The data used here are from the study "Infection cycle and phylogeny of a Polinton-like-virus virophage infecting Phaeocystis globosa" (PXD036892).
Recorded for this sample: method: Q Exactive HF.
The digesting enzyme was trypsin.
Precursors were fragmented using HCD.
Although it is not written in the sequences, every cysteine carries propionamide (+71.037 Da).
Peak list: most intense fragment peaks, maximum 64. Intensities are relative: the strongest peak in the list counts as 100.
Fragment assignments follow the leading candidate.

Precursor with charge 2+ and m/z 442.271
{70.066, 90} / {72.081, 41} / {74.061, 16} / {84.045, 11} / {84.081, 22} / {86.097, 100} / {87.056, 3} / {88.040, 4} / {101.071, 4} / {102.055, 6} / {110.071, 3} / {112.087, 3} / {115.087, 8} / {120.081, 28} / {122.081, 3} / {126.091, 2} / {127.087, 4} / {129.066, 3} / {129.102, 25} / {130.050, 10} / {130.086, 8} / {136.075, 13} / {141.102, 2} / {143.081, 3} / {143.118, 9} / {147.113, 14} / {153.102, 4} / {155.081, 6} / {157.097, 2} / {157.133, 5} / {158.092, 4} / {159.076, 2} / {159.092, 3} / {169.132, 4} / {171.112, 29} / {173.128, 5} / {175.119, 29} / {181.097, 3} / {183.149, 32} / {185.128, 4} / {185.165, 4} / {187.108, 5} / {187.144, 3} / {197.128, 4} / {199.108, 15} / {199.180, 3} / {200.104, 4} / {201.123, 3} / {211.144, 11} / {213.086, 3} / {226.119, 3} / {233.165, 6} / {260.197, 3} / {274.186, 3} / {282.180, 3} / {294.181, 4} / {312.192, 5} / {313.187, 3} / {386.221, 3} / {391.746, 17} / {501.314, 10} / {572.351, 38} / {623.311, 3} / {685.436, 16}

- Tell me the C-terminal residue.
  Arginine, written R.

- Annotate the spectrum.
  imm(L/I) 86.097
imm(P) 70.066
imm(V) 72.081
y5 572.351
int. PI-28 183.149
y1 175.119
a2 171.112
y7^2 391.746
a1 74.061
y6 685.436
b2 199.108
int. PI 211.144
y4 501.314
int. IA-28 157.133
b3 312.192
b3-18 294.181
y1-17 158.092
int. IA 185.128
int. PIA 282.180
imm(N) 87.056
b2-18 181.097
imm(R-17) 112.087
y2 274.186

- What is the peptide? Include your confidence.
  TPIANLVR
Probability correct: 0.99

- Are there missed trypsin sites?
  None.

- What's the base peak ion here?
  m/z: 86.097 | Ion: imm(L/I) | Description: the immonium ion of leucine or isoleucine